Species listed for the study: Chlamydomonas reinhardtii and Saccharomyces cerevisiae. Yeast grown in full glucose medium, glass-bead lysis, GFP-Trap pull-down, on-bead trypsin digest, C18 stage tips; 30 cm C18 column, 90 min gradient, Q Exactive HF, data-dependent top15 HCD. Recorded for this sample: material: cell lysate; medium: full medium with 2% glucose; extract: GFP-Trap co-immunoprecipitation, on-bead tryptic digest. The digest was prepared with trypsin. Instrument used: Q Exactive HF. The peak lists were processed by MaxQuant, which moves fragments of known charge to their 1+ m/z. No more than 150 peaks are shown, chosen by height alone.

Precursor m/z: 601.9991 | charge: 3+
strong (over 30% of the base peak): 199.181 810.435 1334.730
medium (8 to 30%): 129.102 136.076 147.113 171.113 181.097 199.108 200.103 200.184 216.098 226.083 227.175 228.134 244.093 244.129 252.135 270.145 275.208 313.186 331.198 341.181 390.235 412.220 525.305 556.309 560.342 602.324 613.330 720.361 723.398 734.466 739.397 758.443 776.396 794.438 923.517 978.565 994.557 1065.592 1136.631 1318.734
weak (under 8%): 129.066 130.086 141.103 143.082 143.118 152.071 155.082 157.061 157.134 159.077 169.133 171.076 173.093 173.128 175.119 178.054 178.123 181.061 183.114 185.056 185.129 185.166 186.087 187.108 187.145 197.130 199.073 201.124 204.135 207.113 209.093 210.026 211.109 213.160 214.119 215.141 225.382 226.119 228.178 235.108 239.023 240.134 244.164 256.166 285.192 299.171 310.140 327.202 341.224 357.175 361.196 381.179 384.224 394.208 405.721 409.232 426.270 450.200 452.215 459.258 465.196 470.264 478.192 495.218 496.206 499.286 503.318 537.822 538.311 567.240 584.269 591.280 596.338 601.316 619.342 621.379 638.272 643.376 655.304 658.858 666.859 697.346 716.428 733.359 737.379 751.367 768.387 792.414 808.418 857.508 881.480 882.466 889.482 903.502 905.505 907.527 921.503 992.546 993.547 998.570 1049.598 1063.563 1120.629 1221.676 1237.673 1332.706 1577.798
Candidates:
1. IINEPTAAAISYGLDKK (0.99)
Formula: C81H134N20O26; Share of listed intensity explained: 60%; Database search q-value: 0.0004; From protein: Heat shock 70 kDa protein (HSP70, P25840); Protein's organism: Chlamydomonas reinhardtii; Observed mass: 1802.975 Da; Order not fixed by the main ion series: N3-E4
Ions assigned:
129.102 → y1-H2O
130.086 → y1-NH3
136.076 → Imm-Y
143.082 → internal AA
143.118 → internal GL-CO
147.113 → y1
155.082 → internal TA-H2O
157.134 → internal AI-CO
171.113 → internal GL
173.093 → internal TA
173.128 → internal IS-CO
181.097 → internal PT-H2O
183.114 → internal IS-H2O
185.129 → internal AI
187.108 → y3-NH3 2+
199.108 → internal PT
199.181 → a2
200.184 → a2 M+1
201.124 → internal IS
214.119 → internal AAA
216.098 → internal NE-CO
226.083 → internal NE-H2O
227.175 → b2
228.134 → internal IN
228.178 → b2 M+1
244.093 → internal NE
244.129 → internal DK
252.135 → internal PTA-H2O
256.166 → internal AAI
270.145 → internal PTA
275.208 → y2
327.202 → internal AAAI
341.181 → internal PTAA
357.175 → internal INE
390.235 → y3
405.721 → y7 2+
412.220 → internal PTAAA
470.264 → b4
503.318 → y4
525.305 → internal PTAAAI
560.342 → y5
619.342 → y12 2+
658.858 → y13-H2O 2+
723.398 → y6
739.397 → b7
810.435 → b8
881.480 → b9
905.505 → y8-H2O
923.517 → y8
994.557 → b10
1065.592 → y10
1136.631 → y11
1237.673 → y12
1334.730 → y13